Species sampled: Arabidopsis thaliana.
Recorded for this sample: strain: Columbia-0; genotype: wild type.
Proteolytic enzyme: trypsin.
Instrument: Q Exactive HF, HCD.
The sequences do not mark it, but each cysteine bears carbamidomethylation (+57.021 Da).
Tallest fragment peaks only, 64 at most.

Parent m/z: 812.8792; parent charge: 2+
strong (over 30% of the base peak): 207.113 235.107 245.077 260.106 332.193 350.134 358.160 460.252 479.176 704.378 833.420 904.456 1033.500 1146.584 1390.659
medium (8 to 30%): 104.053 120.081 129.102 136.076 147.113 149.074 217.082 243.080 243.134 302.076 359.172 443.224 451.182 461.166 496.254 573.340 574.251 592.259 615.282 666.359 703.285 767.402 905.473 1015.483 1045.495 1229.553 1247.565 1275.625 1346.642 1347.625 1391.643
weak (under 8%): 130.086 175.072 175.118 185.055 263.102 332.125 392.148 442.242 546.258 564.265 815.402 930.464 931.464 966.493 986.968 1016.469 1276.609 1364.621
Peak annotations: immonium M = 104.053 | immonium F = 120.081 | y(1)-H2O = 129.102 | y(1)-NH3 = 130.086 | y(1) = 147.113 | a(2) = 207.113 | internal DE-CO = 217.082 | b(2) = 235.107 | internal EL = 243.134 | internal DE = 245.077 | internal FD = 263.102 | b(3)-H2O = 332.125 | y(3) = 332.193 | b(3) = 350.134 | internal DEL = 358.160 | internal FDE = 392.148 | y(4)-H2O = 442.242 | y(4)-NH3 = 443.224 | a(4) = 451.182 | y(4) = 460.252 | b(4)-H2O = 461.166 | b(4) = 479.176 | a(5) = 564.265 | y(5) = 573.340 | b(5)-H2O = 574.251 | b(5) = 592.259 | y(6) = 704.378 | y(7)-H2O = 815.402 | y(7) = 833.420 | y(8) = 904.456 | y(9)-H2O = 1015.483 | y(9)-NH3 = 1016.469 | y(9) = 1033.500 | y(10) = 1146.584 | y(11) = 1275.625 | y(12) = 1390.659
Potential peptides:
1. SFDELEAEMLQGQK - secure
Modifications: none
Monoisotopic mass: 1623.7450 Da
Precursor mass error: -0.7 ppm
Bond coverage: 11 of 13
Precursor neutral mass: 1623.744 Da
Residues whose order the peaks leave open: S1-F2, G12-Q13